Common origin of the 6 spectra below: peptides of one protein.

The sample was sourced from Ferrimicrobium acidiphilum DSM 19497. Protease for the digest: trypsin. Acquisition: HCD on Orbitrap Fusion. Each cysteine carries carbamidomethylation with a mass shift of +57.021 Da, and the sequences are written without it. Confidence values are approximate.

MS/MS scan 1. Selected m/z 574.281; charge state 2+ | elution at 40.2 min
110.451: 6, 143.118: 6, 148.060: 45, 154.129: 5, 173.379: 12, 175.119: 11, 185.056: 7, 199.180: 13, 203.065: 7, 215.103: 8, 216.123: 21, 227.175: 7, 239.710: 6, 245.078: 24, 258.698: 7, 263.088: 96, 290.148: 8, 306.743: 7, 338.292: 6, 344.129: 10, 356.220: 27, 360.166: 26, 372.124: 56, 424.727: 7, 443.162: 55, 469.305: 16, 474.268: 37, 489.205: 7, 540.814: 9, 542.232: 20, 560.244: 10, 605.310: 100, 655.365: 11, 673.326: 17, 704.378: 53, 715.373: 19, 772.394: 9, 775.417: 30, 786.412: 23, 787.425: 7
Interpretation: IIELMDAVDE 99%
Peaks accounted for:
110.451: 6 "?", 143.118: 6 "?", 148.060: 45 "y1", 154.129: 5 "?", 173.379: 12 "?", 175.119: 11 "?", 185.056: 7 "?", 199.180: 13 "a2", 203.065: 7 "?", 215.103: 8 "?", 216.123: 21 "?", 227.175: 7 "b2", 239.710: 6 "?", 245.078: 24 "y2-H2O", 258.698: 7 "?", 263.088: 96 "y2", 290.148: 8 "?", 306.743: 7 "?", 338.292: 6 "?", 344.129: 10 "?", 356.220: 27 "b3", 360.166: 26 "?", 372.124: 56 "?", 424.727: 7 "?", 443.162: 55 "?", 469.305: 16 "b4", 474.268: 37 "?", 489.205: 7 "int ELMD", 540.814: 9 "?", 542.232: 20 "?", 560.244: 10 "?", 605.310: 100 "?", 655.365: 11 "?", 673.326: 17 "?", 704.378: 53 "?", 715.373: 19 "b6", 772.394: 9 "?", 775.417: 30 "?", 786.412: 23 "b7", 787.425: 7 "?"

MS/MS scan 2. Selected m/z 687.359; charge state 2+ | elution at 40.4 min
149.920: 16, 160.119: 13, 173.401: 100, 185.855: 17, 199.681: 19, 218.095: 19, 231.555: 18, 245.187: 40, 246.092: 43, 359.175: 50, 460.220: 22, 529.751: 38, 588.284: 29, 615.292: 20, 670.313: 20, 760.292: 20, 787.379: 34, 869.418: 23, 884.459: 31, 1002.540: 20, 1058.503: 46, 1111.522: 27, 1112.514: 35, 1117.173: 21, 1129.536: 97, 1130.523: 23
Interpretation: NMITGAAQVDGAIL 99%
Peaks accounted for:
149.920: 16 "?", 160.119: 13 "?", 173.401: 100 "?", 185.855: 17 "?", 199.681: 19 "?", 218.095: 19 "a2", 231.555: 18 "?", 245.187: 40 "y2", 246.092: 43 "b2", 359.175: 50 "b3", 460.220: 22 "b4", 529.751: 38 "?", 588.284: 29 "b6", 615.292: 20 "?", 670.313: 20 "?", 760.292: 20 "?", 787.379: 34 "b8", 869.418: 23 "b9-NH3", 884.459: 31 "?", 1002.540: 20 "?", 1058.503: 46 "b11", 1111.522: 27 "b12-H2O", 1112.514: 35 "b12-NH3", 1117.173: 21 "?", 1129.536: 97 "b12", 1130.523: 23 "?"

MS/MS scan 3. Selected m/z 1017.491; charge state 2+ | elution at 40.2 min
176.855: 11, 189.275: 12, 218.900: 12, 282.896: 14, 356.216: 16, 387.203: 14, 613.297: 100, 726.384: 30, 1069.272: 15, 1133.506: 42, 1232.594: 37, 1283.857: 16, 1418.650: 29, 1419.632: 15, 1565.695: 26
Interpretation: IIELM[Oxidation]DAVDEYIPEPDR 99%
Peaks accounted for:
176.855: 11 "?", 189.275: 12 "?", 218.900: 12 "?", 282.896: 14 "?", 356.216: 16 "b3", 387.203: 14 "y3", 613.297: 100 "y5", 726.384: 30 "y6", 1069.272: 15 "?", 1133.506: 42 "y9", 1232.594: 37 "y10", 1283.857: 16 "?", 1418.650: 29 "y12", 1419.632: 15 "?", 1565.695: 26 "y13"

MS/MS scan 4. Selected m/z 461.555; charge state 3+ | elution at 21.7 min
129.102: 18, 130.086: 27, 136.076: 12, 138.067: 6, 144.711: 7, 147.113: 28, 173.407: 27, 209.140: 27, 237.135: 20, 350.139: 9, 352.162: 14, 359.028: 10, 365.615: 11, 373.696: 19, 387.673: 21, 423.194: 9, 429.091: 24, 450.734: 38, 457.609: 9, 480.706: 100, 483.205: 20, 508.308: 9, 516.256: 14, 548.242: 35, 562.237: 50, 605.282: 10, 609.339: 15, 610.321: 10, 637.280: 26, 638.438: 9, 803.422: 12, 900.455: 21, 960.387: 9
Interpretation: HVDMPGHADYIK 99%
Peaks accounted for:
129.102: 18 "y1-H2O", 130.086: 27 "y1-NH3", 136.076: 12 "Imm-Y", 138.067: 6 "?", 144.711: 7 "?", 147.113: 28 "y1", 173.407: 27 "?", 209.140: 27 "a2", 237.135: 20 "b2", 350.139: 9 "int ADY", 352.162: 14 "b3", 359.028: 10 "?", 365.615: 11 "?", 373.696: 19 "y6 2+", 387.673: 21 "b7 2+", 423.194: 9 "b8 2+", 429.091: 24 "?", 450.734: 38 "y8 2+", 457.609: 9 "?", 480.706: 100 "b9 2+", 483.205: 20 "b4", 508.308: 9 "?", 516.256: 14 "y9 2+", 548.242: 35 "?", 562.237: 50 "b10 2+", 605.282: 10 "?", 609.339: 15 "?", 610.321: 10 "?", 637.280: 26 "b6", 638.438: 9 "?", 803.422: 12 "?", 900.455: 21 "y8", 960.387: 9 "?"

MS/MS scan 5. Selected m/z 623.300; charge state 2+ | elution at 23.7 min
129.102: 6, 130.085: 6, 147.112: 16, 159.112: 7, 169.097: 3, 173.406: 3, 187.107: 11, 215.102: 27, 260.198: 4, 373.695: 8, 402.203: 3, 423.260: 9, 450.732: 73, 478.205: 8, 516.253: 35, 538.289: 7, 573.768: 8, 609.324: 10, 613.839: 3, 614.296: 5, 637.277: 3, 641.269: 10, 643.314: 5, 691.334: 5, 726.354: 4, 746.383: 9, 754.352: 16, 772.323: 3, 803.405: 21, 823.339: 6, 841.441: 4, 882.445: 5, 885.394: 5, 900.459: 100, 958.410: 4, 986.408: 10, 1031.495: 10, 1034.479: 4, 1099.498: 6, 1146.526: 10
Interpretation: VDMPGHADYIK 99%
Peaks accounted for:
129.102: 6 "y1-H2O", 130.085: 6 "y1-NH3", 147.112: 16 "y1", 159.112: 7 "?", 169.097: 3 "?", 173.406: 3 "?", 187.107: 11 "a2", 215.102: 27 "b2", 260.198: 4 "y2", 373.695: 8 "y6 2+", 402.203: 3 "y7 2+", 423.260: 9 "y3", 450.732: 73 "y8 2+", 478.205: 8 "int PGHAD", 516.253: 35 "y9 2+", 538.289: 7 "y4", 573.768: 8 "y10 2+", 609.324: 10 "y5", 613.839: 3 "?", 614.296: 5 "precursor-H2O 2+", 637.277: 3 "b6", 641.269: 10 "int PGHADY", 643.314: 5 "?", 691.334: 5 "?", 726.354: 4 "?", 746.383: 9 "y6", 754.352: 16 "?", 772.323: 3 "?", 803.405: 21 "y7", 823.339: 6 "b8", 841.441: 4 "?", 882.445: 5 "y8-H2O", 885.394: 5 "?", 900.459: 100 "y8", 958.410: 4 "a9", 986.408: 10 "b9", 1031.495: 10 "y9", 1034.479: 4 "?", 1099.498: 6 "b10", 1146.526: 10 "y10"

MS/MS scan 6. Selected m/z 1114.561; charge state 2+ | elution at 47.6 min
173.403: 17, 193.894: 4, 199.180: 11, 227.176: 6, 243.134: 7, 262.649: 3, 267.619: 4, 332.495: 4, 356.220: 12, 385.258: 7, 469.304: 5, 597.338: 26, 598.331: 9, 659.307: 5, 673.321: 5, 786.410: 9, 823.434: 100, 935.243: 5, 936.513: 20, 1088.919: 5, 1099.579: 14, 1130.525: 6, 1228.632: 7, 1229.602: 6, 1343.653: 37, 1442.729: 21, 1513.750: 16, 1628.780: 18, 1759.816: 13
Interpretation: IIELMDAVDEYIPEPDRPL 99%
Peaks accounted for:
173.403: 17 "?", 193.894: 4 "?", 199.180: 11 "a2", 227.176: 6 "b2", 243.134: 7 "int IE", 262.649: 3 "?", 267.619: 4 "?", 332.495: 4 "?", 356.220: 12 "b3", 385.258: 7 "y3", 469.304: 5 "b4", 597.338: 26 "y5", 598.331: 9 "?", 659.307: 5 "?", 673.321: 5 "?", 786.410: 9 "b7", 823.434: 100 "y7", 935.243: 5 "?", 936.513: 20 "y8", 1088.919: 5 "?", 1099.579: 14 "y9", 1130.525: 6 "?", 1228.632: 7 "y10", 1229.602: 6 "?", 1343.653: 37 "y11", 1442.729: 21 "y12", 1513.750: 16 "y13", 1628.780: 18 "y14", 1759.816: 13 "y15"

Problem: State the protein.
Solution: Elongation factor Tu (tuf, A0A0D8FWX0).

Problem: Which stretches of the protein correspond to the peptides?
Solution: HVDMPGHADYIK (80-91), VDMPGHADYIK (81-91), NMITGAAQVDGAIL (92-105), IIELMDAVDE (190-199), IIELMDAVDEYIPEPDR (190-206), IIELMDAVDEYIPEPDRPL (190-208).

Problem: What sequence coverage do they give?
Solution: The sequence coverage is 45 of 395 residues, equal to 11%.